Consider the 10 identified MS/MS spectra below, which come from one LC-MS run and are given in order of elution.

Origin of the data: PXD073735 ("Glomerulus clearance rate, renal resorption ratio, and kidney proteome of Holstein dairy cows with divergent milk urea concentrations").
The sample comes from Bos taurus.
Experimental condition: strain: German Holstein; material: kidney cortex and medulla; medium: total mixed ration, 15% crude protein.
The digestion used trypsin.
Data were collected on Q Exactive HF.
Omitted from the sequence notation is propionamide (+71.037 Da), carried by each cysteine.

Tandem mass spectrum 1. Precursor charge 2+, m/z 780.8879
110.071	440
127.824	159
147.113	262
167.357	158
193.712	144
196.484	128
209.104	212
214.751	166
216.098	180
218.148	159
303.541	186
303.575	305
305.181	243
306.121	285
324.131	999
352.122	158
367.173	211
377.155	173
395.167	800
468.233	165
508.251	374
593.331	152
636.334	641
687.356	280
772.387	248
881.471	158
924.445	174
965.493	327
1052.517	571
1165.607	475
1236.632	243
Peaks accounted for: y1 147.113, y2 218.148, y3 305.181, y6 636.334, y9 965.493, y10 1052.517, y11 1165.607, y13(2+) 687.356, b3 324.131, b4 395.167, b5 508.251, b9 924.445, b3-H2O 306.121, b4-H2O 377.155, a4 367.173, HA internal 209.104, imm. H 110.071
Sequences that fit:
1. ADHALSSLEPAYSAK isolated at M+1 | 99%
Precursor neutral mass: 1559.761 Da (M+1 peak)

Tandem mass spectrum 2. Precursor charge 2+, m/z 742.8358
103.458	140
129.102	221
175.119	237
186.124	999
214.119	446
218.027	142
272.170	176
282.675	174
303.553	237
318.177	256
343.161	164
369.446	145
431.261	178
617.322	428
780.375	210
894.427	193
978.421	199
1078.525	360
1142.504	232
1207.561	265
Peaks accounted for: y1 175.119, y2 318.177, y3 431.261, y5 617.322, y6 780.375, y7 894.427, y9 1142.504, b2 214.119, b3 343.161, y10-CH4SO 1207.561, a2 186.124
Sequences that fit:
1. NVETM(ox)NYADIE(me)R | 90%
Protein: Dihydrolipoyllysine-residue succinyltransferase component of 2-oxoglutarate dehydrogenase complex, mitochondrial (DLST, P11179)
Precursor neutral mass: 1483.657 Da

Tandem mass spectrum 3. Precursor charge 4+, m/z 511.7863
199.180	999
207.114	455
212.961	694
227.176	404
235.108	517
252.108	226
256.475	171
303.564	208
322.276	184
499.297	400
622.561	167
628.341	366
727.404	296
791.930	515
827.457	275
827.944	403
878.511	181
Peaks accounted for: y5 499.297, y6 628.341, y7 727.404, y15(2+) 791.930, y16(2+) 827.457, b2 227.176, a2 199.180, YA-CO internal 207.114, YA internal 235.108
Sequences that fit:
1. IIYAAADNKDKIVEGGPLR isolated at M+1 | 90%
Precursor neutral mass: 2043.116 Da (M+1 peak)

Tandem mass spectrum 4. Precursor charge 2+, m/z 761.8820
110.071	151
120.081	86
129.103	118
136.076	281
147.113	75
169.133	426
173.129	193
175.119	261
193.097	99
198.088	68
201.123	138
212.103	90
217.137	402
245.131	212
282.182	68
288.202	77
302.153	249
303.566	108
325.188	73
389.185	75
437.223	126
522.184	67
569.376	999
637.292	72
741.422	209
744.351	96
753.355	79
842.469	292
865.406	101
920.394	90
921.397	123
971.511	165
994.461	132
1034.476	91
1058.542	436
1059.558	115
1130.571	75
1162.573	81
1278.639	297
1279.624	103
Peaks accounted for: y1 175.119, y2 288.202, y5 569.376, y7 741.422, y8 842.469, y9 971.511, y10 1058.542, y12 1278.639, b2 245.131, b3 302.153, a2 217.137, p-NH3(2+) 753.355, PAL internal 282.182, imm. Y 136.076
Sequences that fit:
1. LMGYSETGDPALLR | 99%
Protein: N-acylglucosamine 2-epimerase (RENBP, Q2KIS1)
Precursor neutral mass: 1521.749 Da

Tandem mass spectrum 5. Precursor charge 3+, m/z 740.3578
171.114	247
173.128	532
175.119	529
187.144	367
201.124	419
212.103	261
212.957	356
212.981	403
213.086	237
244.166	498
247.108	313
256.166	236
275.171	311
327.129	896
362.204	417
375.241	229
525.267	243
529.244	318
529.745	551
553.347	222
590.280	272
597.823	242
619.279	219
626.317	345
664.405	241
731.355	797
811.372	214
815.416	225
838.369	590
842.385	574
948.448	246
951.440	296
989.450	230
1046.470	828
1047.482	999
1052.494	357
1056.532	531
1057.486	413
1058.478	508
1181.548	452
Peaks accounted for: y2 275.171, y3 362.204, y4 525.267, y5 626.317, y7 842.385, y8 989.450, y9 1046.470, b2 247.108, b6 731.355, b9 1057.486, b9(2+) 529.244, PND internal 327.129, b9(2+) M+1 529.745, y9 M+1 1047.482
Sequences that fit:
1. VM(ox)SHFLPNDLGFTDTYSQK isolated at M+3 | 90%
Precursor neutral mass: 2218.052 Da (M+3 peak)

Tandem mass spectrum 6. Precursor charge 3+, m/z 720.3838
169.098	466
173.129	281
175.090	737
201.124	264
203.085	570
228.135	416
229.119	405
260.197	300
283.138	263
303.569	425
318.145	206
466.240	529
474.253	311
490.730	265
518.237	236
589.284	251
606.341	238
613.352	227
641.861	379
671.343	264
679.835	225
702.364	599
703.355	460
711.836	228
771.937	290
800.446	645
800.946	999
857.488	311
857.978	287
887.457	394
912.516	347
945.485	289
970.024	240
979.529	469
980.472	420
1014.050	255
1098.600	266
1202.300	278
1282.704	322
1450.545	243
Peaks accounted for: y2 260.197, y8 887.457, y11(2+) 613.352, y12 1282.704, y12(2+) 641.861, y14(2+) 771.937, y15(2+) 800.446, y19(2+) 1014.050, b2 203.085, y18-NH3(2+) 970.024, a2 175.090, y15(2+) M+1 800.946
Sequences that fit:
1. MAENLGFLGPLKNQAADQIK isolated at M+1 | 90%
Precursor neutral mass: 2158.130 Da (M+1 peak)

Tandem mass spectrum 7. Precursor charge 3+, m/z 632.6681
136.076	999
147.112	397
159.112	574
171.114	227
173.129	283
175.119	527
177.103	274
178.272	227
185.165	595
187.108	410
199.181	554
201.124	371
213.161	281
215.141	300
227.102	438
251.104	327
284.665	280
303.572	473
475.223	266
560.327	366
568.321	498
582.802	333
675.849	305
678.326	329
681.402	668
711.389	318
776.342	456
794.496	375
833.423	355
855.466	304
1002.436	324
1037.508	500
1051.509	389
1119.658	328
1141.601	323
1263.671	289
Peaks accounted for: y1 147.112, y6 568.321, y6(2+) 284.665, y7 681.402, y8 794.496, y11 1119.658, y11(2+) 560.327, b6 776.342, b8 1002.436, y2-NH3 187.108
Sequences that fit:
1. KWDTCAPEVILHAVGGK isolated at M+1 | 90%
Protein: 3'(2'),5'-bisphosphate nucleotidase 1 (BPNT1, Q3ZCK3)
Precursor neutral mass: 1894.982 Da (M+1 peak)

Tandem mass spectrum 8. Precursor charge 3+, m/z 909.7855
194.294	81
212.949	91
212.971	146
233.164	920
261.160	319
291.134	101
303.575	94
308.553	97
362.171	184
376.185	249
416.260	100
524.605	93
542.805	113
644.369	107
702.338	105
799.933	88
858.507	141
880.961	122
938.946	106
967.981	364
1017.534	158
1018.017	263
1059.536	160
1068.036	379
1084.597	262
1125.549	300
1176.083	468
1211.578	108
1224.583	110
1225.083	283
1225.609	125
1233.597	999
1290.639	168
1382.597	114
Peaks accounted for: y3 416.260, y5 644.369, y7 858.507, y9 1084.597, y9(2+) 542.805, y14(2+) 880.961, y15(2+) 967.981, y16(2+) 1017.534, y17(2+) 1068.036, y18(2+) 1125.549, y19(2+) 1176.083, y20(2+) 1233.597, b2 261.160, b3 376.185, y17-NH3(2+) 1059.536, y20-H2O(2+) 1224.583, y20-NH3(2+) 1225.083, a2 233.164
Sequences that fit:
1. FLDTDTVCYRVEEPETLVELQR isolated at M+1 | 99%
Protein: ATP synthase mitochondrial F1 complex assembly factor 2 (ATPAF2, Q1LZ96)
Precursor neutral mass: 2726.335 Da (M+1 peak)

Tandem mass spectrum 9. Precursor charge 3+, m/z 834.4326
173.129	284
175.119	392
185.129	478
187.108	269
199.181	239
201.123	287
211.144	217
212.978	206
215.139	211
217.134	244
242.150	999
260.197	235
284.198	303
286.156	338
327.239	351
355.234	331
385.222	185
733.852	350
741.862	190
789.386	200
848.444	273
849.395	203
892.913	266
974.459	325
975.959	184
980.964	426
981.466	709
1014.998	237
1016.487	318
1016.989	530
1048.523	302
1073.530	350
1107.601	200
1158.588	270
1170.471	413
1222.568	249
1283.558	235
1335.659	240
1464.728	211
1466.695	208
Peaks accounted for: y2 260.197, y12 1464.728, y16(2+) 980.964, y17(2+) 1016.487, b2 185.129, b3 242.150, b4 355.234, b18-H2O(2+) 981.466, a4 327.239, LGL internal 284.198, y17(2+) M+1 1016.989
Sequences that fit:
1. ALGLLAPDFHEDNETEINFLLK isolated at M+2 | 85%
Protein: Angiotensin-converting enzyme 2 (ACE2, Q58DD0)
Precursor neutral mass: 2500.276 Da (M+2 peak)

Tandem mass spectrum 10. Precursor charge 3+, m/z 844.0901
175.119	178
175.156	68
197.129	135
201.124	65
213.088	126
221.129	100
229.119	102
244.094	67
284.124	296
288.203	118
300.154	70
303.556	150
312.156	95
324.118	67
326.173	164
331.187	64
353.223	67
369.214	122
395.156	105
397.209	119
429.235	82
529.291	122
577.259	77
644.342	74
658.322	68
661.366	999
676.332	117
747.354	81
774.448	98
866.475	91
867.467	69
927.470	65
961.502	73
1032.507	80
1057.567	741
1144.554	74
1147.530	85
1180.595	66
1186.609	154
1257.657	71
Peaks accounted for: y1 175.119, y2 288.203, y5 661.366, y5(2+) 331.187, y6 774.448, y9 1057.567, y9(2+) 529.291, y10 1186.609, y17(2+) 927.470, b5 577.259, b6 676.332, b7 747.354, b10 1032.507, b11 1147.530, y5-NH3 644.342, b6-H2O 658.322, PV internal 197.129, DL-CO internal 201.124, DP internal 213.088, DL internal 229.119, DQ internal 244.094, PDA internal 284.124, DAI internal 300.154, DPV internal 312.156, LDP internal 326.173, PDAI internal 397.209
Sequences that fit:
1. GIYDQVAGDLDPVEPDAIPFELR isolated at M+1 | 99%
Protein: Nephrin (NPHS1, F1MPI1)
Precursor neutral mass: 2529.248 Da (M+1 peak)